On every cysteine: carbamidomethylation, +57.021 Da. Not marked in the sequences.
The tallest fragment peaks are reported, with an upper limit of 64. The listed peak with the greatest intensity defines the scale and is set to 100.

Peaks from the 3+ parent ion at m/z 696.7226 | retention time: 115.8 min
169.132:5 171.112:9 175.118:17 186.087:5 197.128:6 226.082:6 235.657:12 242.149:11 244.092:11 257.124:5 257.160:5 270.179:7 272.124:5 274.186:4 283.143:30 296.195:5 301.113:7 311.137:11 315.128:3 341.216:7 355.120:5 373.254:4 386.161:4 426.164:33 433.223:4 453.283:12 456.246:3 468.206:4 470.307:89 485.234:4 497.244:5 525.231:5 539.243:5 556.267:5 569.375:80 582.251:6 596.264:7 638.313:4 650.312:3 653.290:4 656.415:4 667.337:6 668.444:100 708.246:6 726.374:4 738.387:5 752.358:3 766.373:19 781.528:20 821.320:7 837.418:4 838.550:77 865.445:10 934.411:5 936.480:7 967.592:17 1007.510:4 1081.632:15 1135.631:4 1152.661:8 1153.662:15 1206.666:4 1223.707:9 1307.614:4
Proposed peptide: FYDVGIAVAANEGLVVPVVR
Chance of being right: 99%
Formula: C97H154N24O27
Mass error: +2.1 ppm
Intensity explained: 86%
Bonds covered: 17 of 19
Precursor neutral mass: 2087.146 Da
Stretches of unproven order: F1-Y2, I6-A7
Labelled peaks: 668.444 is y6; 470.307 is y4; 569.375 is y5; 838.550 is y8; 426.164 is b3; 283.143 is a2; 781.528 is y7; 766.373 is b7; 175.118 is y1; 967.592 is y9; 1081.632 is y10; 235.657 is y4²⁺; 453.283 is y4-NH3; 311.137 is b2; 244.092 is internal-NE; 242.149 is internal-GIA; 865.445 is b8; 171.112 is internal-GI; 1223.707 is y12; 1152.661 is y11; 270.179 is internal-VGI; 936.480 is b9; 301.113 is internal-NEG; 341.216 is internal-VGIA; 582.251 is b5; 197.128 is internal-VP; 226.082 is internal-NE-H2O; 257.124 is internal-AAN; 296.195 is internal-VVP; 525.231 is b4; 169.132 is internal-VP-CO; 186.087 is internal-AN; 272.124 is internal-DVG; 257.160 is y2-NH3; 373.254 is y3; 1007.510 is b10; 1206.666 is y12-NH3; 1307.614 is b13; 274.186 is y2; 1135.631 is y11-NH3; 315.128 is internal-ANE

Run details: Source species: Bacillus atrophaeus ATCC 9372. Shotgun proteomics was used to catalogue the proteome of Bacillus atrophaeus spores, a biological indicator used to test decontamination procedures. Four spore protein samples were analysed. Sample details: strain: ATCC 9372; material: spores; extract: SDS-PAGE single band, trypsin digest. Enzyme used for proteolysis: trypsin. These spectra were measured on Q Exactive HF.